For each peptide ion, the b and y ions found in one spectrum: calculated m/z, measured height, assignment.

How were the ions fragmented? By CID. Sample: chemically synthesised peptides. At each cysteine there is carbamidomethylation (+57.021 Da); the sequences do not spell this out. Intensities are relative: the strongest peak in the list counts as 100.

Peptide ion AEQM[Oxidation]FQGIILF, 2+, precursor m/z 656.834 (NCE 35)
    279.170	28 y2
    329.146	2 b3
    392.254	34 y3
    476.181	5 b4
    505.338	2 y4
    562.360	35 y5
    623.249	14 b5
    690.419	15 y6
    751.308	58 b6
    808.329	3 b7
    837.487	8 y7
    921.413	100 b8
    984.522	3 y8
    1034.498	68 b9
    1147.582	8 b10

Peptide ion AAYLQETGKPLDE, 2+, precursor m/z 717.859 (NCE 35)
    263.087	12 y2
    306.145	10 b3
    329.674	1 y6++
    376.171	3 y3
    419.229	13 b4
    444.719	4 y8++
    473.224	93 y4
    481.751	5 b9++
    508.748	3 y9++
    530.277	7 b10++
    547.287	14 b5
    565.290	7 y10++
    586.819	11 b11++
    601.319	16 y5
    644.333	58 b12++
    646.822	25 y11++
    658.341	43 y6
    676.330	23 b6
    682.341	12 y12++
    759.388	40 y7
    777.378	30 b7
    834.399	17 b8
    888.431	31 y8
    962.494	100 b9
    1016.490	24 y9
    1059.547	2 b10
    1129.573	10 y10
    1172.631	27 b11
    1287.658	8 b12
    1292.637	2 y11

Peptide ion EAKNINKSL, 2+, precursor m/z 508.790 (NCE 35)
    201.087	12 b2
    219.134	50 y2
    408.751	38 y7++
    443.225	100 b4
    444.269	62 y8++
    461.272	25 y4
    574.356	12 y5
    688.399	38 y6
    798.447	50 b7

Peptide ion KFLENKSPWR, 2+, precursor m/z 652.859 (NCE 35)
    276.171	5 b2
    337.193	1 y5++
    361.198	4 y2
    389.255	5 b3
    394.214	2 y6++
    458.251	26 y3
    472.764	2 b8++
    515.277	19 y8++
    518.297	8 b4
    545.283	53 y4
    565.803	2 b9++
    588.812	100 y9++
    632.340	11 b5
    673.378	16 y5
    760.435	26 b6
    787.421	36 y6
    847.467	6 b7
    916.464	30 y7
    1029.548	32 y8
    1130.599	5 b9
    1176.616	18 y9

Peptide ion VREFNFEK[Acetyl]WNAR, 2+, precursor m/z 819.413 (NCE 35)
    246.156	3 y2
    256.177	6 b2
    360.199	11 y3
    385.219	8 b3
    397.203	2 b6++
    461.725	4 b7++
    532.288	8 b4
    546.278	33 y4
    627.307	2 y9++
    639.817	2 b9++
    646.331	13 b5
    691.828	5 y10++
    696.838	5 b10++
    716.384	100 y5
    732.357	15 b11++
    769.879	13 y11++
    793.399	25 b6
    845.426	29 y6
    922.442	68 b7
    992.495	29 y7
    1092.547	41 b8
    1106.538	31 y8
    1253.606	28 y9
    1278.627	18 b9
    1382.649	37 y10
    1392.670	16 b10
    1463.707	20 b11

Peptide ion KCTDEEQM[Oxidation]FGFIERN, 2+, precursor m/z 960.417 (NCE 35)
    390.181	6 b3
    418.204	25 y3
    441.727	12 y7++
    505.208	50 b4
    515.245	12 y8++
    519.697	50 b8++
    531.289	38 y4
    579.274	6 y9++
    593.231	12 b9++
    634.250	25 b5
    643.795	6 y10++
    678.357	19 y5
    735.378	81 y6
    751.818	12 b12++
    763.293	38 b6
    765.830	6 y12++
    816.354	25 y13++
    882.447	69 y7
    891.351	19 b7
    894.390	100 b14++
    896.369	100 y14++
    1029.482	31 y8
    1038.387	12 b8
    1157.541	44 y9
    1185.455	25 b9
    1242.477	12 b10
    1286.583	31 y10
    1389.545	19 b11
    1415.626	38 y11
    1502.629	19 b12
    1530.653	12 y12
    1631.672	25 b13
    1791.731	6 y14

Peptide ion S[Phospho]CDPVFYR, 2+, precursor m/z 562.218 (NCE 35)
    175.119	9 y1
    328.036	17 b2
    338.182	62 y2
    341.190	7 y5++
    398.703	3 y6++
    443.063	30 b3
    478.718	5 y7++
    485.251	52 y3
    540.116	16 b4
    584.319	6 y4
    639.184	19 b5
    681.372	100 y5
    786.253	19 b6
    796.399	22 y6
    949.316	6 b7

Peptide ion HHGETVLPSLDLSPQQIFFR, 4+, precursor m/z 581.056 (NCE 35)
    175.119	2 y1
    291.674	2 y4++
    322.187	9 y2
    331.156	4 b6++
    332.147	2 b3
    355.703	3 y5++
    387.698	57 b7++
    396.200	1 b11+++
    419.732	4 y6++
    433.895	6 b12+++
    436.225	3 b8++
    461.189	2 b4
    462.905	14 b13+++
    468.259	66 y7++
    469.256	34 y3
    479.741	4 b9++
    495.256	3 b14+++
    511.775	15 y8++
    536.283	11 b10++
    537.942	8 b15+++
    562.237	8 b5
    568.317	8 y9++
    593.796	13 b11++
    618.323	10 b17+++
    625.830	5 y10++
    650.338	20 b12++
    661.305	22 b6
    667.346	4 b18+++
    682.372	2 y11++
    693.854	46 b13++
    710.398	12 y5
    716.369	4 b19+++
    725.888	2 y12++
    742.381	2 b14++
    774.389	100 b7
    806.410	6 b15++
    830.956	3 y14++
    838.457	3 y6
    870.439	12 b16++
    871.442	3 b8
    926.981	2 b17++
    935.510	13 y7
    1000.515	1 b18++
    1022.542	3 y8

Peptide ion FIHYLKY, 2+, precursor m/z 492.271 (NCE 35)
    182.081	41 y1
    261.160	18 b2
    281.145	4 b4++
    310.176	13 y2
    337.687	1 b5++
    362.195	100 y5++
    398.219	27 b3
    401.734	40 b6++
    418.737	9 y6++
    423.260	10 y3
    561.282	15 b4
    586.324	27 y4
    674.366	47 b5
    723.382	65 y5
    802.461	37 b6
    836.466	3 y6